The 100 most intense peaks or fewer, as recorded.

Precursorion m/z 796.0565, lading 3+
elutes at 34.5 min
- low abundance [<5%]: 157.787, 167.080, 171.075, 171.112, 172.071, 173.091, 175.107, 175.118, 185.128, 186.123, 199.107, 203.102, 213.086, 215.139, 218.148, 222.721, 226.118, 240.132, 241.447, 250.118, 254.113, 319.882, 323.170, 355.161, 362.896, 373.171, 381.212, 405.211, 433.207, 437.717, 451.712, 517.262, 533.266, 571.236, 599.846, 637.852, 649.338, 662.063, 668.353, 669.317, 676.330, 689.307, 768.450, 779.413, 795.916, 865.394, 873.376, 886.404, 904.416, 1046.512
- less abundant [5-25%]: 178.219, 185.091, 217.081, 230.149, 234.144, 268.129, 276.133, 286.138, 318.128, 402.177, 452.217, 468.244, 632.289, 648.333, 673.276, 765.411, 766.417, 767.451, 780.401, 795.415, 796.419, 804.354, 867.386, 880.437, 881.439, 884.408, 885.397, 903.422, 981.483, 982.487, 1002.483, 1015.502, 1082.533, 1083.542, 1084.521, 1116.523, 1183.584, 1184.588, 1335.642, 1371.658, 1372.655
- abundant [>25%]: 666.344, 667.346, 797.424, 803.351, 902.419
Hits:
#1 TKTDADGNVISTTTTDVPTSFSK (secure, 99%)
Modified residues: none
Formula: C100H164N26O41
Monoisotopic mass: 2385.1547 Da
Error: -3.0 ppm
Intensity explained: 64%
Bond coverage: 16 of 22
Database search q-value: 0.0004
Protein match: Porin (Fjoh_1779, A5FJ03)
Location: 308-330
Organism: Flavobacterium johnsoniae
Specificity: one end was not made by the enzyme
Labelled peaks: 234.144 -> y2 +SK, 381.212 -> y3 +F, 468.244 -> y4 +S, 666.344 -> y6 +PT, 765.411 -> y7 +V, 880.437 -> y8 +D, 981.483 -> y9 +T, 1082.533 -> y10 +T, 1183.584 -> y11 +T, 1371.658 -> y13 +ST, 230.149 -> b2 +TK, 517.262 -> b5 +TDA, 632.289 -> b6 +D, 689.307 -> b7 +G, 803.351 -> b8 +N, 402.177 -> b8 2+, 902.419 -> b9 +V, 451.712 -> b9 2+, 1015.502 -> b10 +I, 648.333 -> y6-H2O, 884.408 -> b9-H2O, 885.397 -> b9-NH3, 1084.521 -> b11-H2O, 171.112 -> int. PT-CO, 172.071 -> int. GN, 175.107 -> int. TT-CO, 185.091 -> int. TT-H2O, 199.107 -> int. PT, 203.102 -> int. TT, 217.081 -> int. TD, 268.129 -> int. PTS-H2O, 286.138 -> int. PTS, 318.128 -> int. TTD, 433.207 -> int. PTSF, 649.338 -> y6-H2O iso1, 667.346 -> y6 iso1, 668.353 -> y6 iso2, 766.417 -> y7 iso1, 804.354 -> b8 iso1, 881.439 -> y8 iso1, 886.404 -> b9-NH3 iso1, 903.422 -> b9 iso1, 982.487 -> y9 iso1, 1083.542 -> y10 iso1, 1184.588 -> y11 iso1, 1372.655 -> y13 iso1

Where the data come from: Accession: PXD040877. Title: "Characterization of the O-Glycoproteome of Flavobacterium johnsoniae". Sample from Flavobacterium johnsoniae UW101. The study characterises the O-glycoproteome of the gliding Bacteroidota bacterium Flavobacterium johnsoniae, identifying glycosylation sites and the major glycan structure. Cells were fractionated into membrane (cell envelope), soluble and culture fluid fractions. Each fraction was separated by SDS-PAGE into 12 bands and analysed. Sample details: strain: UW101; extract: SDS-PAGE gel bands, trypsin digest. For digestion, trypsin was used. Spectra were acquired on Orbitrap Fusion Lumos.